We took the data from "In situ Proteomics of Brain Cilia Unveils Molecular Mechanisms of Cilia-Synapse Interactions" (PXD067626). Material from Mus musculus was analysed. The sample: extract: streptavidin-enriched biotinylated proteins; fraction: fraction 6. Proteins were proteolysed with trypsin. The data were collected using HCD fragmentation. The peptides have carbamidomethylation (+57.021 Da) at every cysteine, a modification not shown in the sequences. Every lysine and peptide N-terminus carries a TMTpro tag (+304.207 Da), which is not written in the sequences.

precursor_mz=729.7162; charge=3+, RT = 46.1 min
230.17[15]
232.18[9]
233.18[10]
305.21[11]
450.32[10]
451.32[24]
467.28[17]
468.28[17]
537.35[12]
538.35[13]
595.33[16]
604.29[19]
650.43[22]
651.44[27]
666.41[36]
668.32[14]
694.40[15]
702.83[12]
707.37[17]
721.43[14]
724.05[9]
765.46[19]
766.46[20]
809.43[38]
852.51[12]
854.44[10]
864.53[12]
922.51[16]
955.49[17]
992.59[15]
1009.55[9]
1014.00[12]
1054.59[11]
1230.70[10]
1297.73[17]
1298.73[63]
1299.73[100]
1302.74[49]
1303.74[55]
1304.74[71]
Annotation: 451.32 [y1 +K] | 666.41 [y3 +SQ] | 852.51 [y5 +SV] | 707.37 [b4] | 854.44 [b5 +F] | 955.49 [b6 +T] | 604.29 [b8^2 +HD] | 668.32 [b9^2 +Q] | 702.83 [b10-18^2] | 724.05 [prec-17^3] | 305.21 [whole tag]
Likeliest peptide: MVGDFTHDQSVSQK, 0.99
Molecular formula: C82[13C]14H153N21[15N]4O30S
Theoretical neutral mass: 2186.1287 Da
Explained intensity: 20%
Cleavages seen: 7 of 13
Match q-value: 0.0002
Source protein: MKIAA0225 protein (Nup205, Q6ZQG1)
Residues: 992-1005
Species: Mus musculus
Neutral mass: 2186.127 Da
Stretches of unproven order: M1-D4, H7-D8, S10-V11, S12-Q13